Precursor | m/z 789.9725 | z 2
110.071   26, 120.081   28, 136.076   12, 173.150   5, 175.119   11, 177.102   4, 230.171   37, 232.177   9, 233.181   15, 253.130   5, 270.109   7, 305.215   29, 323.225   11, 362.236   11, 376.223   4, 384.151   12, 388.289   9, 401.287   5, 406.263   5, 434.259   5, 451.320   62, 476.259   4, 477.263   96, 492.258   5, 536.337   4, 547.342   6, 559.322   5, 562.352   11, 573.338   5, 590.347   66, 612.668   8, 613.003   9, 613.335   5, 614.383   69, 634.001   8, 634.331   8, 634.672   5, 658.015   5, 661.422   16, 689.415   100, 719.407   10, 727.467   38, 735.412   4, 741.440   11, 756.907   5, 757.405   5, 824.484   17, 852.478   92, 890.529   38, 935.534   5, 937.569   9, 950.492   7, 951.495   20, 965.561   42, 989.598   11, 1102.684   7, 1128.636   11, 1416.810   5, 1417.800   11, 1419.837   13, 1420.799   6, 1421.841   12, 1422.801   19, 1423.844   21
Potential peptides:
1. (tmtpro)-GDIVYIYK(tmtpro)	very strong, 99%
Elemental formula: C63[13C]14H121N11[15N]4O19; Mass error: -0.6 ppm; Explained intensity: 63%; Protein match: Sorbin and SH3 domain-containing protein 1 (SORBS1, Q9BX66); Residues: 817-824; Stretches of unproven order: none
Peak annotations:
110.071   26 = unknown, 120.081   28 = unknown, 136.076   12 = Y immonium, 173.150   5 = unknown, 175.119   11 = unknown, 177.102   4 = unknown, 230.171   37 = unknown, 232.177   9 = unknown, 233.181   15 = unknown, 253.130   5 = unknown, 270.109   7 = unknown, 305.215   29 = tag ion, 323.225   11 = unknown, 362.236   11 = b1+, 376.223   4 = internal IVY, 384.151   12 = unknown, 388.289   9 = unknown, 401.287   5 = unknown, 406.263   5 = unknown, 434.259   5 = unknown, 451.320   62 = y1+, 476.259   4 = unknown, 477.263   96 = b2+, 492.258   5 = unknown, 536.337   4 = unknown, 547.342   6 = unknown, 559.322   5 = unknown, 562.352   11 = a3+, 573.338   5 = unknown, 590.347   66 = b3+, 612.668   8 = unknown, 613.003   9 = unknown, 613.335   5 = unknown, 614.383   69 = y2+, 634.001   8 = unknown, 634.331   8 = unknown, 634.672   5 = unknown, 658.015   5 = unknown, 661.422   16 = a4+, 689.415   100 = b4+, 719.407   10 = unknown, 727.467   38 = y3+, 735.412   4 = unknown, 741.440   11 = unknown, 756.907   5 = unknown, 757.405   5 = unknown, 824.484   17 = a5+, 852.478   92 = b5+, 890.529   38 = y4+, 935.534   5 = unknown, 937.569   9 = a6+, 950.492   7 = unknown, 951.495   20 = unknown, 965.561   42 = b6+, 989.598   11 = y5+, 1102.684   7 = y6+, 1128.636   11 = unknown, 1416.810   5 = unknown, 1417.800   11 = unknown, 1419.837   13 = unknown, 1420.799   6 = unknown, 1421.841   12 = unknown, 1422.801   19 = unknown, 1423.844   21 = unknown

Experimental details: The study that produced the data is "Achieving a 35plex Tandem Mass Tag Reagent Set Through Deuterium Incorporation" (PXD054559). Source species: Homo sapiens. Recorded for this sample: material: cells. Digestion protease: trypsin. Fragmented using HCD.